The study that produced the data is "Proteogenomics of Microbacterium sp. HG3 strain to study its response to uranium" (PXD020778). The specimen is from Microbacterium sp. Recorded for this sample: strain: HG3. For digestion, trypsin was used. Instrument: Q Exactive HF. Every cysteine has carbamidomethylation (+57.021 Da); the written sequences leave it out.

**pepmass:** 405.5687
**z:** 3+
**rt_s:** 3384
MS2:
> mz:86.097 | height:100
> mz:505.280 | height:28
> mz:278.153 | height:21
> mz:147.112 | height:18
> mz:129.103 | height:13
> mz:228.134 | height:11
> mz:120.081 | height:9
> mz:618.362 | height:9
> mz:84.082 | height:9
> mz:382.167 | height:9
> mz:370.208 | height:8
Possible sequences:
- VQAAGAVIGAVMK [confident, 99%]
Modified residues: none
Chemical formula: C53H95N15O15S
Explained intensity: 92%
Cleavages seen: 6 of 12
Observed mass: 1213.684 Da
Order taken from the database: V1-Q2, G5-V7, G9-V11
Interpreted peaks: y1 (147.112) | y2 (278.153) | y5 (505.280) | y6 (618.362) | b2 (228.134) | b4 (370.208) | y1-H2O (129.103) | immonium K-NH3 (84.082) | immonium L/I (86.097)